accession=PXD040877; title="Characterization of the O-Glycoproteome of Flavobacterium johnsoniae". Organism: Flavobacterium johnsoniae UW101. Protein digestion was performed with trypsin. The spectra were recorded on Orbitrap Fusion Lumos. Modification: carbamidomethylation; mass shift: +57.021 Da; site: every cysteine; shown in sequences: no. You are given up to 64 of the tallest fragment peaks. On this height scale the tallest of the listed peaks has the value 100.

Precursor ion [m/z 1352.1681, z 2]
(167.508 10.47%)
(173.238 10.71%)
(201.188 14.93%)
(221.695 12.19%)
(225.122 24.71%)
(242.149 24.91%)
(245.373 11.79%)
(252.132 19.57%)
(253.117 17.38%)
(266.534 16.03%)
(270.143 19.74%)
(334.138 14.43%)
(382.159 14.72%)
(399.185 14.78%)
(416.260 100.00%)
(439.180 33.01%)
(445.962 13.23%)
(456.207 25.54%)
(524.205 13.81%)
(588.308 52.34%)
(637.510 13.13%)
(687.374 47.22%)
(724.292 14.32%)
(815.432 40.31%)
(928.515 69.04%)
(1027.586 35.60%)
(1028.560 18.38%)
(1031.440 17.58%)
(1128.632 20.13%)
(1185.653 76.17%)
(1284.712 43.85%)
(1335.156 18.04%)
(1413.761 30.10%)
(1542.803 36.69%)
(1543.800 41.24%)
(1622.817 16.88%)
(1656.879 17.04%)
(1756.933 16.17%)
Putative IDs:
1) (ac)-QVEGFESGATLEEVGTVLQVGDGIAR - leaning, 65%
2) other - doubtful, 35%
Precursor neutral mass: 2702.322 Da
Interpreted peaks: 242.149: a2 | 252.132: b2-H2O | 253.117: b2-NH3 | 270.143: b2 | 334.138: EGF internal | 382.159: b3-NH3 | 399.185: b3 | 416.260: y4 | 439.180: b4-NH3 | 456.207: b4 | 588.308: y6 | 687.374: y7 | 815.432: y8 | 928.515: y9 | 1027.586: y10 | 1128.632: y11 | 1185.653: y12 | 1284.712: y13 | 1413.761: y14 | 1542.803: y15 | 1543.800: y15 isotope | 1756.933: y17